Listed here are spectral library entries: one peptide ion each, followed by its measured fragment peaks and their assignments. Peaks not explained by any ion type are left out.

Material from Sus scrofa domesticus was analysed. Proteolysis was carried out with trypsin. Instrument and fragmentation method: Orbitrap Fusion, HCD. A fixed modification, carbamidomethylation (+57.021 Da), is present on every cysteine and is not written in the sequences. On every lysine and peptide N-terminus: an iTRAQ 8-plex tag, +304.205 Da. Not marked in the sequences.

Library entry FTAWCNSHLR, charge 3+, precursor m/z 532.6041
110.072 59 imm(H)
133.043 18 imm(C(cam))
159.092 100 imm(W)
175.119 44 y1
452.274 22 b1
535.316 34 b2-H2O
553.325 23 b2
606.351 17 b3-H2O
624.362 26 b3
626.337 26 y5
786.367 39 y6
Assignment confidence: secure

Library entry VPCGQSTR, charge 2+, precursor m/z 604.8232
175.119 11 y1
230.097 3 internal PC-CO
258.091 7 internal PC
315.112 4 internal PCG
346.119 3 internal CGQ
443.171 8 internal PCGQ
548.280 9 y5
708.310 12 y6
787.353 4 y7-H2O
788.338 12 y7-NH3
805.363 100 y7
Assignment confidence: secure

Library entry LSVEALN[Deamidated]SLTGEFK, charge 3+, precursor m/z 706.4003
159.077 12 internal TG
215.140 8 internal LT
229.119 8 internal VE
288.120 10 internal TGE
298.140 10 internal SVE-H2O
316.151 8 internal SVE
390.297 7 a1
418.292 60 b1
451.314 63 y1
487.314 22 b2-H2O
505.324 37 b2
576.399 8 a3
586.383 15 b3-H2O
598.383 54 y2
604.392 35 b3
727.427 10 y3
733.436 91 b4
776.480 8 a5
784.446 43 y4
804.473 100 b5
885.494 29 y5
917.558 31 b6
1032.584 10 b7
1101.605 20 b8-H2O
1119.617 14 b8
Assignment confidence: secure

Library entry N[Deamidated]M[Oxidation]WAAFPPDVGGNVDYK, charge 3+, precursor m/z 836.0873
310.140 89 internal PPD
409.209 29 internal PPDV
420.235 100 b1
451.314 80 y1
539.284 32 a2
567.271 38 b2
614.378 71 y2
729.404 50 y3
732.883 49 y11++
733.385 62 y11++ M+1
753.350 30 b3
824.388 36 b4
831.430 42 b5-CH4SO
895.426 83 b5
1042.495 64 b6
Assignment confidence: secure

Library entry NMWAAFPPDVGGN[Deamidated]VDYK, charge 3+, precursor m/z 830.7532
159.091 17 imm(W)
213.087 28 internal PD
310.140 65 internal PPD
409.208 19 internal PPDV
419.250 41 b1
451.314 62 y1
522.295 14 a2
550.293 46 b2
614.378 47 y2
708.372 19 a3
729.404 37 y3
733.377 34 y11++
736.371 41 b3
807.409 73 b4
828.473 20 y4
878.445 100 b5
997.521 20 a6
1025.515 39 b6
1057.544 18 y7
Assignment confidence: probable